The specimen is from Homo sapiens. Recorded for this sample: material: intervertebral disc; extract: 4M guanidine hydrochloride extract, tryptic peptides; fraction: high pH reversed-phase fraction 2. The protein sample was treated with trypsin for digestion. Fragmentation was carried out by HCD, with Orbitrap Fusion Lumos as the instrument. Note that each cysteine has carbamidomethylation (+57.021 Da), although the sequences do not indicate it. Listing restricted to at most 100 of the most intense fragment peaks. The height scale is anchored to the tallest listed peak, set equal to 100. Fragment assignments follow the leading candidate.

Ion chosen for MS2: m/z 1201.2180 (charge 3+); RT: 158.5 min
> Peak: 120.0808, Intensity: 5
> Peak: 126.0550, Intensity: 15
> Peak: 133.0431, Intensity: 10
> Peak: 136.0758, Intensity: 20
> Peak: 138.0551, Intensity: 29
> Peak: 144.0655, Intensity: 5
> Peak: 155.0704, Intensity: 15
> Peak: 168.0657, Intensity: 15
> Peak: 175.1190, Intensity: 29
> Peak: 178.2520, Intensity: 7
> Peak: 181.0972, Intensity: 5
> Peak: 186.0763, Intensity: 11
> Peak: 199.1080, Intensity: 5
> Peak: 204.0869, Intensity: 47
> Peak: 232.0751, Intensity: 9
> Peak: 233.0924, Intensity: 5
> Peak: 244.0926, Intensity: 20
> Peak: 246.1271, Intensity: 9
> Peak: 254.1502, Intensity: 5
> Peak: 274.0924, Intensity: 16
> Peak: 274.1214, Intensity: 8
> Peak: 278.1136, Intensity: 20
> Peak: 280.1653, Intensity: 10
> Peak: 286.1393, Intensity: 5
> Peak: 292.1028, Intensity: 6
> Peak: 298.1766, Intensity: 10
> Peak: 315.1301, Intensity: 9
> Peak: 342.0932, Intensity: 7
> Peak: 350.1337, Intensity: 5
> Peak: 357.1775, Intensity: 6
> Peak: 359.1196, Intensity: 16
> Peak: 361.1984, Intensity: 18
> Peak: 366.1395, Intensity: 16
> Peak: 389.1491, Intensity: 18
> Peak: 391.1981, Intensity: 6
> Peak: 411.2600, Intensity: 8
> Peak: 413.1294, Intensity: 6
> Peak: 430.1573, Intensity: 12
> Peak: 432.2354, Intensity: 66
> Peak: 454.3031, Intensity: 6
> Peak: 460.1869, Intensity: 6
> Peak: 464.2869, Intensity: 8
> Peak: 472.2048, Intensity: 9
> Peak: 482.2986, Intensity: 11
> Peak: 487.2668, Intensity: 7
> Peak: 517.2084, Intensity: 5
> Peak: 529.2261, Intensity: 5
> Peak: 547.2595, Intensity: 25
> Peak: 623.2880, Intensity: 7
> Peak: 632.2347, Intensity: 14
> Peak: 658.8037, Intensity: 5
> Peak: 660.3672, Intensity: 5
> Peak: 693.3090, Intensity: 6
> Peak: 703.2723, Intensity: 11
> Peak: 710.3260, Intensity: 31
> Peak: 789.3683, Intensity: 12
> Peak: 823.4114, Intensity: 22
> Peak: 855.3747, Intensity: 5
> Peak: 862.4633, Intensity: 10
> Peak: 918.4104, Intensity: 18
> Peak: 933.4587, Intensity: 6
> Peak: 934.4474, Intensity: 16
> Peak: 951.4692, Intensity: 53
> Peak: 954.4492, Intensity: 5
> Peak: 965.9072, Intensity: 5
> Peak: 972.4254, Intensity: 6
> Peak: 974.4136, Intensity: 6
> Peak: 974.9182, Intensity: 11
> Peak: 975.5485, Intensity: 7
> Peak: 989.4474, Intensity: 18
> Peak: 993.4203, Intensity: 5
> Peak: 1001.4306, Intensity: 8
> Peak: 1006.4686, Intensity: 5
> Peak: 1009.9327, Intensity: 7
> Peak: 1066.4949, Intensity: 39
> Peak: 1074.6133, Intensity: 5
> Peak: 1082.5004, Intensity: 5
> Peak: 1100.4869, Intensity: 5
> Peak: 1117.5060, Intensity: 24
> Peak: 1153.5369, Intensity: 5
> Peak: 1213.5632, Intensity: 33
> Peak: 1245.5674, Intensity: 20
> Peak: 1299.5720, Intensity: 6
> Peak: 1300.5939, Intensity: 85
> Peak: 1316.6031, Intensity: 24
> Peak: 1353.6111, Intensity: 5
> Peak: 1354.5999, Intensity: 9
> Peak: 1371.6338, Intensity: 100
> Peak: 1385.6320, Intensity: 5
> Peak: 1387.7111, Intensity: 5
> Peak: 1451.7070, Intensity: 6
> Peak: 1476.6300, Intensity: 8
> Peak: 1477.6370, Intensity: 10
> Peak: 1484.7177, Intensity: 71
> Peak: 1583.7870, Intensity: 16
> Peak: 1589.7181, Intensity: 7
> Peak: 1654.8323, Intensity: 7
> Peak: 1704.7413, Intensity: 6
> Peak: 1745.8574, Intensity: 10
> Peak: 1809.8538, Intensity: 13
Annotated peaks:
175.1190 → y1
361.1984 → y2
432.2354 → y3
547.2595 → y4
710.3260 → y5
823.4114 → y6
951.4692 → y7
1066.4949 → y8
1213.5632 → y9
1300.5939 → y10
1371.6338 → y11
1484.7177 → y12
1583.7870 → y13
1654.8323 → y14
278.1136 → b2
391.1981 → b3
789.3683 → b6
918.4104 → b7
989.4474 → b8
1117.5060 → b9
1245.5674 → b10
623.2880 → b10²⁺
1316.6031 → b11
658.8037 → b11²⁺
1476.6300 → b12
1589.7181 → b13
1704.7413 → b14
974.4136 → b16²⁺
1009.9327 → b17²⁺
933.4587 → y7-H2O
934.4474 → y7-NH3
1353.6111 → y11-H2O
1354.5999 → y11-NH3
972.4254 → b8-NH3
1100.4869 → b9-NH3
1299.5720 → b11-NH3
965.9072 → b16-NH3²⁺
1001.4306 → b17-NH3²⁺
232.0751 → int(AC)
244.0926 → int(DQ)
246.1271 → int(CL-CO)
274.1214 → int(CL)
286.1393 → int(DAV)
315.1301 → int(QDA)
350.1337 → int(SFD)
357.1775 → int(LDQ)
359.1196 → int(DQD)
389.1491 → int(CLD)
430.1573 → int(DQDA)
460.1869 → int(ACLD)
472.2048 → int(LDQD)
517.2084 → int(CLDQ)
120.0808 → imm. F
133.0431 → imm. C(cam)
136.0758 → imm. Y
974.9182 → b16²⁺ M+1
1477.6370 → b12 M+1
First choice: YNLNFHEAQQACLDQDAVIASFDQLYDAWR, 0.99
Mods: only the fixed ones
Molecular formula: C160H229N43O51S
Calculated mass: 3600.6368 Da
Precursor mass error: -1.3 ppm
Explained intensity: 72%
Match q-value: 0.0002
Protein match: Hyaluronan and proteoglycan link protein 1 (HAPLN1, P10915)
Taxon: Homo sapiens
Order not fixed by the main ion series: Y1-N2, N4-H6, Q15-D16